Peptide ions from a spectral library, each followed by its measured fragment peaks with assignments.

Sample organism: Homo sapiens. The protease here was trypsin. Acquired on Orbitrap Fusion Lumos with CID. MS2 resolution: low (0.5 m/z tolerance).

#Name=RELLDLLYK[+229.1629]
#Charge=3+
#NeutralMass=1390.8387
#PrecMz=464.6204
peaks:
m=136.09 h=2 (imm(Y))
m=261.75 h=1
m=270.24 h=28 (y2^2)
m=326.85 h=9 (y3^2)
m=370.81 h=10 (b6^2)
m=375.51 h=2
m=376.34 h=43 (y1)
m=377.31 h=2 (y1 iso1)
m=383.32 h=1
m=404.42 h=2
m=413.38 h=8
m=418.36 h=6 (b7-18^2)
m=427.36 h=89 (b7^2)
m=428.25 h=1
m=446.81 h=1
m=452.65 h=2
m=455.97 h=3
m=458.55 h=1
m=486.14 h=1
m=494.96 h=3
m=499.84 h=3 (b8-18^2)
m=508.88 h=35 (b8^2)
m=509.49 h=5
m=521.45 h=1
m=538.56 h=3
m=539.40 h=100 (y2)
m=540.40 h=6 (y2 iso1)
m=627.40 h=5 (b5)
m=652.46 h=3 (y3)
m=740.51 h=44 (b6)
m=741.46 h=4 (b6 iso1)
m=853.63 h=26 (b7)
m=854.60 h=3 (b7 iso1)
Posterior probability: 99%